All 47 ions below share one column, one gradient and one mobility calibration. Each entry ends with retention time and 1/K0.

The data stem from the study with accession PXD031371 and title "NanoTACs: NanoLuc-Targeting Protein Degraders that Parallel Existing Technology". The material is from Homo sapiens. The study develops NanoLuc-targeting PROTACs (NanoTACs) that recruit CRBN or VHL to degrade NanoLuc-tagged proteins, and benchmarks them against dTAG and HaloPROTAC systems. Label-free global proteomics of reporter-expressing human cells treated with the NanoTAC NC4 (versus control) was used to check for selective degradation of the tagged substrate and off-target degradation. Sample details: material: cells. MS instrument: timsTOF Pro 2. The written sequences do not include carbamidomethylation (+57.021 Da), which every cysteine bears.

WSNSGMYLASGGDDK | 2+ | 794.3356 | 62.2 min | 1.001
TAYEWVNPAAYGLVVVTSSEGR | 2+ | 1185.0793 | 107.6 min | 1.242
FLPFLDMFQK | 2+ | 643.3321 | 110.2 min | 0.923
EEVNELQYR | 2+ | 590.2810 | 47.9 min | 0.877
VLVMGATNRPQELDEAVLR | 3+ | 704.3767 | 80.2 min | 0.879
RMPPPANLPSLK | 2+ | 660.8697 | 57.8 min | 0.971
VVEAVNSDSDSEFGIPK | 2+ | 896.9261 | 72.4 min | 1.072
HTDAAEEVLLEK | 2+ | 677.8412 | 52.5 min | 0.950
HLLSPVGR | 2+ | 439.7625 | 38.5 min | 0.790
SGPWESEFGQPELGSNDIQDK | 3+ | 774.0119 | 89.2 min | 0.950
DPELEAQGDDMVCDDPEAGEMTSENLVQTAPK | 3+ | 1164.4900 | 92.2 min | 1.108
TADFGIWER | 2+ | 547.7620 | 75.6 min | 0.841
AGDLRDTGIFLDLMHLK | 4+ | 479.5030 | 100.8 min | 0.807
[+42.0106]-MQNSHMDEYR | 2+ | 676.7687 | 48.3 min | 0.952
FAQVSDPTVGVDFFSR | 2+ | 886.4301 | 95.6 min | 1.090
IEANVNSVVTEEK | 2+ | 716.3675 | 56.0 min | 0.961
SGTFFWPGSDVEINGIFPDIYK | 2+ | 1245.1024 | 113.6 min | 1.278
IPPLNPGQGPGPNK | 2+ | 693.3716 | 51.1 min | 0.942
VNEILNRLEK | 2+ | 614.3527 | 53.9 min | 0.939
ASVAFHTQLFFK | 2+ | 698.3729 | 78.7 min | 0.973
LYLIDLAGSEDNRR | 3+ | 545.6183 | 79.9 min | 0.840
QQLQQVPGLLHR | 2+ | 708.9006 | 58.8 min | 0.985
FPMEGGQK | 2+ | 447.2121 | 38.0 min | 0.764
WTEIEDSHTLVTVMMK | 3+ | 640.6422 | 89.5 min | 0.837
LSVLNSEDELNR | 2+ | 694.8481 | 65.8 min | 0.951
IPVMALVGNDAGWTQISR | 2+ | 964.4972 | 100.3 min | 1.129
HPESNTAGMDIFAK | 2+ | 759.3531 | 56.2 min | 1.002
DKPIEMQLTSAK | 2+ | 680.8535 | 51.3 min | 0.974
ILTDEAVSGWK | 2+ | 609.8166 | 69.7 min | 0.899
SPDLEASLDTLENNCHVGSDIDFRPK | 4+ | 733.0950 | 92.1 min | 0.950
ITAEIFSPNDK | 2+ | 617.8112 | 64.1 min | 0.895
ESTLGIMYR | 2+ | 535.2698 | 62.3 min | 0.852
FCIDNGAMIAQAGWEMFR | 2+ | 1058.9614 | 108.7 min | 1.166
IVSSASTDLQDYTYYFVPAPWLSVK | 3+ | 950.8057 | 113.0 min | 1.065
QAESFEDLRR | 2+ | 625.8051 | 43.2 min | 0.912
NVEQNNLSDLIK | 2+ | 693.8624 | 71.4 min | 0.972
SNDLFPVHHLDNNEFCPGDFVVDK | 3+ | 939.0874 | 93.3 min | 1.000
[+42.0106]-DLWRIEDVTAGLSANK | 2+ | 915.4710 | 102.1 min | 1.104
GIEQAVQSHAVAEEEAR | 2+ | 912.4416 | 56.6 min | 1.102
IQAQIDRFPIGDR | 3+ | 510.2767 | 66.1 min | 0.778
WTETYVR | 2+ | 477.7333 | 47.6 min | 0.814
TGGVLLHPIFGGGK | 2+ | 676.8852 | 71.0 min | 0.981
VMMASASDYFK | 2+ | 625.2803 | 72.3 min | 0.939
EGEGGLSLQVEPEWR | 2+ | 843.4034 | 87.3 min | 1.034
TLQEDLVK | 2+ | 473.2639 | 49.0 min | 0.824
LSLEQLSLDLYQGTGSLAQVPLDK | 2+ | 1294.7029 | 112.7 min | 1.311
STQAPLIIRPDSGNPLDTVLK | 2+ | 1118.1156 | 93.9 min | 1.243